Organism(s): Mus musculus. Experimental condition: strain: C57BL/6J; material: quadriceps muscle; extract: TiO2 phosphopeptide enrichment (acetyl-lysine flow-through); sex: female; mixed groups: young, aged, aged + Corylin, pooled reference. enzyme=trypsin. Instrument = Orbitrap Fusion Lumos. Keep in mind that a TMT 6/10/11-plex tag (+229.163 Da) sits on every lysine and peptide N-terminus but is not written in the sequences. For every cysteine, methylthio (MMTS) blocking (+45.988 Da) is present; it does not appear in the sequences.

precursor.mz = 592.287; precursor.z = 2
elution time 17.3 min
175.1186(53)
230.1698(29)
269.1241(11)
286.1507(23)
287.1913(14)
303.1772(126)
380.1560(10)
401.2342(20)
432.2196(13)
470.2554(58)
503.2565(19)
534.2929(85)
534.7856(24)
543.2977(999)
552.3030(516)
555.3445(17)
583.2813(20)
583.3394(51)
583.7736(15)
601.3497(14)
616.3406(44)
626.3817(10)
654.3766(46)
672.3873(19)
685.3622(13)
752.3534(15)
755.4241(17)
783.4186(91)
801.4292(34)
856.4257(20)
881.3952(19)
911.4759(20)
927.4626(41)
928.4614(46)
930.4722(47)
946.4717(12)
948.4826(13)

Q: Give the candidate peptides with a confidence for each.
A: GNS(+79.97)LAEQR 99%

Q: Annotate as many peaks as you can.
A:
| m/z | ion |
|---|---|
| 175.12 | y1+ |
| 230.17 | whole tag |
| 286.15 | y2-NH3+ |
| 287.19 | b1+ |
| 303.18 | y2+ |
| 401.23 | b2+ |
| 432.22 | y3+ |
| 470.26 | b3-H3PO4+ |
| 503.26 | y4+ |
| 543.30 | p-H3PO4++ |
| 583.28 | p-H2O++ |
| 583.34 | b4-H3PO4+ |
| 583.77 | p-NH3++ |
| 616.34 | y5+ |
| 654.38 | b5-H3PO4+ |
| 685.36 | y6-H3PO4+ |
| 752.35 | b5+ |
| 783.42 | b6-H3PO4+ |
| 881.40 | b6+ |
| 911.48 | b7-H3PO4+ |

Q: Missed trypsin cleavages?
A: Zero.

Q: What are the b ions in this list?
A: b1, b2, b5 and b6.